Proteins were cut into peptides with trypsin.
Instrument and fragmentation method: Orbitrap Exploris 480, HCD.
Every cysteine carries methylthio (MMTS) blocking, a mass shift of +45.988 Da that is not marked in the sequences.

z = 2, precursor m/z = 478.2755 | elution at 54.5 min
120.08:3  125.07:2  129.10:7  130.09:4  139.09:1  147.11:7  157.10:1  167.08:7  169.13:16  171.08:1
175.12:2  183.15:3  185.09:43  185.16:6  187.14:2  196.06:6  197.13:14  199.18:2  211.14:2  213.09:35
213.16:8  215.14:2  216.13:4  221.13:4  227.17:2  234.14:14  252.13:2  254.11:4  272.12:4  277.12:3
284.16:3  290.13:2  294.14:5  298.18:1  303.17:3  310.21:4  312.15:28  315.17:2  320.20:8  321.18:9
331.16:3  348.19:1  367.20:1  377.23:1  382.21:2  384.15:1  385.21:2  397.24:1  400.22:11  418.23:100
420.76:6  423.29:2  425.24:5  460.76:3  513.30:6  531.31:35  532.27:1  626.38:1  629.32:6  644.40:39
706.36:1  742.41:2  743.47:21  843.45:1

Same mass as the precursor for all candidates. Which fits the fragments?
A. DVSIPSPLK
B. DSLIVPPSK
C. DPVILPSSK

DPVILPSSK, candidate C. b and y ions that find a matching peak: 2 for A, 3 for B and 11 for C.

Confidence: 99%
Matched peaks: {"y1-H2O": 129.10, "y1-NH3": 130.09, "y1": 147.11, "int. PV-CO": 169.13, "int. LP-CO": 183.15, "a2": 185.09, "int. VI-CO": 185.16, "int. PV": 197.13, "int. IL-CO": 199.18, "int. LP": 211.14, "b2": 213.09, "int. VI": 213.16, "y2-H2O": 216.13, "int. IL": 227.17, "y2": 234.14, "int. PSS-H2O": 254.11, "int. PSS": 272.12, "a3": 284.16, "b3-H2O": 294.14, "int. LPS": 298.18, "y3-H2O": 303.17, "int. PVI": 310.21, "b3": 312.15, "y3": 321.18, "int. LPSS": 385.21, "a4": 397.24, "y4-H2O": 400.22, "y4": 418.23, "y8++": 420.76, "int. PVIL": 423.29, "b4": 425.24, "y5-H2O": 513.30, "y5": 531.31, "y6-H2O": 626.38, "y6": 644.40, "y7": 743.47}